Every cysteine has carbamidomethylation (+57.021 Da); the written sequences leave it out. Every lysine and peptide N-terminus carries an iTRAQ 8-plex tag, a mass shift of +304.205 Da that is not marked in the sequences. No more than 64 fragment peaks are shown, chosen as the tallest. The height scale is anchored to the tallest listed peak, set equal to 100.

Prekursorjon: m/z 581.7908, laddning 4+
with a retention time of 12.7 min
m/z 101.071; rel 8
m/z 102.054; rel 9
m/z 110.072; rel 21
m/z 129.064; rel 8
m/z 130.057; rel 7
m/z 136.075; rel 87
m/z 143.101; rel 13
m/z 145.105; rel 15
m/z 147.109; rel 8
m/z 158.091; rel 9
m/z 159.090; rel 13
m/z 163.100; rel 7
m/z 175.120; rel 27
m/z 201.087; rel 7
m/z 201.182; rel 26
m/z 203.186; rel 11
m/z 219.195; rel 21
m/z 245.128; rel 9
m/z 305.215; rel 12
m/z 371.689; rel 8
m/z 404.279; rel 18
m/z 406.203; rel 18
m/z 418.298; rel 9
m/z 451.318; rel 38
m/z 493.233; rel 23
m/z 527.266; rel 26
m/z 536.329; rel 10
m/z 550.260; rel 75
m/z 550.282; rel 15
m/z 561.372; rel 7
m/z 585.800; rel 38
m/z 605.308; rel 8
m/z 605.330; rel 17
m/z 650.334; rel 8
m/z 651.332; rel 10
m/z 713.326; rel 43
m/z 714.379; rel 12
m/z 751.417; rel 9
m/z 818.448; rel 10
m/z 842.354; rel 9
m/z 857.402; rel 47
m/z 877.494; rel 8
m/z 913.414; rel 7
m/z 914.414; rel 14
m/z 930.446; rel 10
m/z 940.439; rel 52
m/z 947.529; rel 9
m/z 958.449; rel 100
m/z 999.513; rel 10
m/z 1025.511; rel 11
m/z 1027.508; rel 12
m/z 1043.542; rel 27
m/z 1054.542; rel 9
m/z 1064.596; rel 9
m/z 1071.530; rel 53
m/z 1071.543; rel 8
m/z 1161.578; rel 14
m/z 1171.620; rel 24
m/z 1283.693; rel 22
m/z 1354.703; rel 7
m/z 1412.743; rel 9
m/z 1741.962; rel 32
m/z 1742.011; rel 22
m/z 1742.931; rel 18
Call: NEGHDTIVLAGAEYGSGSSR
Estimated confidence: 99%
Bonds covered: 15 of 19 | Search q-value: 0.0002 | Stretches of unproven order: N1-G3, G17-S19
Peak labels: 175.120 = y1+, 406.203 = y4+, 493.233 = y5+, 550.260 = y6+, 713.326 = y7+, 842.354 = y8+, 913.414 = y9+, 605.330 = b3+, 371.689 = b4++, 857.402 = b5+, 958.449 = b6+, 1071.543 = b7+, 585.800 = b8++, 1283.693 = b9+, 1354.703 = b10+, 158.091 = y1-NH3+, 245.128 = y2-NH3+, 940.439 = b6-H2O+, 527.266 = b7-H2O++, 1043.542 = a7+, 101.071 = AG-CO internal, 129.064 = AG internal, 201.087 = AE internal, 102.054 = imm(E), 110.072 = imm(H), 136.075 = imm(Y)

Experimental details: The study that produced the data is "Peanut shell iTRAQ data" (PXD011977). Sample: Arachis hypogaea. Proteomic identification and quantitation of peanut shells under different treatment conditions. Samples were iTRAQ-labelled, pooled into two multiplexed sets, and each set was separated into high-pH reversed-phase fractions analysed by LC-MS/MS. Conditions of this sample: run type: fraction series; material: shell; extract: high-pH reversed-phase peptide fraction; itraq channels: mixed treatment conditions. Digestion enzyme: trypsin. Mass spectrometer: TripleTOF 5600.